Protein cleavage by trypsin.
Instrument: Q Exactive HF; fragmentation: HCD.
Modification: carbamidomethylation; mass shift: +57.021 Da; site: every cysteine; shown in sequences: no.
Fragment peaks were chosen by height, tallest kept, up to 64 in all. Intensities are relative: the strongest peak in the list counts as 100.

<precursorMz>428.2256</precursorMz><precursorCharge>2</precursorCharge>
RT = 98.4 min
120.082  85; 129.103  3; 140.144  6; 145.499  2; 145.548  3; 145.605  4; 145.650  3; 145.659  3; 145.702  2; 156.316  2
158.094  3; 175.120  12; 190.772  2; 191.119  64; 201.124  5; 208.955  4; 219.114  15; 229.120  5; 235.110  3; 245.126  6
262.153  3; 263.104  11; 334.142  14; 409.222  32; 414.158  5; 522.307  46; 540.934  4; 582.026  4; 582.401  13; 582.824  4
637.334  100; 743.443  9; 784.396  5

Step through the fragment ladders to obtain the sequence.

The precursor ion (m/z 428.2256, charge 2+) has a neutral mass of 854.437 Da.

Here is the y series, read from the C-terminus and starting from water plus a proton (19.018):
y1 175.120: +156.102 = R
y2 262.153: +87.033 = S
y3 409.222: +147.069 = F
y5 637.334: +228.112 = a gap (could be D + L/I, or E + V, or M + P, in either order)
y6 784.396: +147.062 = F
Last y -> MH+ (whole peptide): 71.05 = A

Sequence with mass gaps: AF[228.112 Da]FSR.

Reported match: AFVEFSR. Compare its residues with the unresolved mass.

The gap of 228.112 is VE, calculated 228.111.
The peptide's calculated mass is 854.429 Da.

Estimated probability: 95%
Marked peaks: F immonium (120.08), y(1)-NH3+ (158.09), y(1)+ (175.12), a(2)+ (191.12), internal VE-CO (201.12), b(2)+ (219.11), internal VE (229.12), internal FS (235.11), y(2)-NH3+ (245.13), y(2)+ (262.15), y(3)+ (409.22), y(5)+ (637.33), y(6)+ (784.40)